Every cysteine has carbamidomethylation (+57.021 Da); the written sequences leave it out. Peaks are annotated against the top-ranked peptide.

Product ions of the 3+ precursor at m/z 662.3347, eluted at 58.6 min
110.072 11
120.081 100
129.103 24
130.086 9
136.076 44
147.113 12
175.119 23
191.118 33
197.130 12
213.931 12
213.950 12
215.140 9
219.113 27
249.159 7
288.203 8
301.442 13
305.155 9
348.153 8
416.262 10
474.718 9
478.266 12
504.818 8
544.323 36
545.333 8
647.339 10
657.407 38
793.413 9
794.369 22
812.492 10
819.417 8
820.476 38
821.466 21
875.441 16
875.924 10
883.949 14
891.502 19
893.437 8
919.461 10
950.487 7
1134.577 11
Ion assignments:
* 175.119 = y1 +R
* 288.203 = y2 +L
* 416.262 = y3 +Q
* 544.323 = y4 +Q
* 657.407 = y5 +L
* 820.476 = y6 +Y
* 891.502 = y7 +A
* 1134.577 = y9 +NE
* 819.417 = y13++
* 883.949 = y14++ +E
* 919.461 = y15++ +A
* 219.113 = b2 +FA
* 348.153 = b3 +E
* 875.441 = y14-NH3++
* 474.718 = b8-NH3++
* 191.118 = a2
* 120.081 = imm. F
* 136.076 = imm. Y
Possible identities:
  FAENFNKNEAYLQQLR | secure
Modifications: none | Error: +1.0 ppm | Backbone bonds with an ion: 11 of 15 | From protein: H-2 class II histocompatibility antigen, E-S beta chain isoform X1 (mhc2d4b, A0A1L1QZR0) | Residues: 71-86 | Taxon: Danio rerio | Observed mass: 1983.982 Da

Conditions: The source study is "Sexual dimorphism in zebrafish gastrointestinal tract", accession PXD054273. Taxon: Danio rerio. Sample conditions: material: gastrointestinal tract. The proteins had been digested by trypsin. The spectra come from Q Exactive HF, and fragmentation was by HCD.